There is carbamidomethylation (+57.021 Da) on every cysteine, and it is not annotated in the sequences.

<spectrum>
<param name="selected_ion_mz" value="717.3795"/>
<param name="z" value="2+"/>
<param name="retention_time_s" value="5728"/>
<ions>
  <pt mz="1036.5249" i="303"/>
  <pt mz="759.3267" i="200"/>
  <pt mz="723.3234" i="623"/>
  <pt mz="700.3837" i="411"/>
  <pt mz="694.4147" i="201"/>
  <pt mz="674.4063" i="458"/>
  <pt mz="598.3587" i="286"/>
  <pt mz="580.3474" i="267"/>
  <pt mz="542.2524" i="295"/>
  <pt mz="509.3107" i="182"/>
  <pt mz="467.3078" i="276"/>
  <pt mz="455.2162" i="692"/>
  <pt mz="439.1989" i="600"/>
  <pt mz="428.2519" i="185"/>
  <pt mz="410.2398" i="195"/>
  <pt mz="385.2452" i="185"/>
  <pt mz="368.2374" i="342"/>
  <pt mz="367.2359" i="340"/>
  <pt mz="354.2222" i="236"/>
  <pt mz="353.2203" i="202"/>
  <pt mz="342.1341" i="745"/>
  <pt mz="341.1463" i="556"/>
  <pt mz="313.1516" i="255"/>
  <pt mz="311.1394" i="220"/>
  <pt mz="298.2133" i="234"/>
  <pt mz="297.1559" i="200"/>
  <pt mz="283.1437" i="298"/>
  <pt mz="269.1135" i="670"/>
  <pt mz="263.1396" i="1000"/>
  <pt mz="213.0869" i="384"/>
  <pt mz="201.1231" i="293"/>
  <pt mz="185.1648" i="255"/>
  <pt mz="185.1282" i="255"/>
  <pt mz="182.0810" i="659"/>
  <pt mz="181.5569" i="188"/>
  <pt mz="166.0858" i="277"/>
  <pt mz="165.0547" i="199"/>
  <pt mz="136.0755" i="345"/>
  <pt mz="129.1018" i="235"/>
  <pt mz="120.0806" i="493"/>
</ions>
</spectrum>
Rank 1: IVNTVALPDELSY (prob. 90%)
Modifications: none; Molecular formula: C65H104N14O22; Precursor mass error: -0.4 ppm; Intensity explained: 33%; Bond coverage: 5 of 12; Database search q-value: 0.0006; From protein: Intermembrane lipid transfer protein VPS13C (VPS13C, Q709C8); Organism: Homo sapiens; Observed mass: 1432.744 Da
Peak assignments:
mz,ion
455.2162,int. LPDE
269.1135,y2
182.0810,y1
723.3234,y6
136.0755,Imm-Y
598.3587,b6
580.3474,b6-H2O
185.1648,a2
694.4147,b7-NH3
410.2398,b4-H2O
428.2519,b4
385.2452,int. TVAL
509.3107,b5-H2O

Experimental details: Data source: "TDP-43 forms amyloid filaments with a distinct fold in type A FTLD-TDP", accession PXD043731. Origin (species): Homo sapiens. Sarkosyl-insoluble, pronase-treated TDP-43 filaments dissolved in HFIP, reduced, alkylated, chymotrypsin-digested, STAGE-tip fractionated; nanoLC C18 (HSS T3) on Orbitrap Eclipse, DDA HCD MS2. Proteins were digested with chymotrypsin. Fragmentation: HCD; instrument: Orbitrap Eclipse.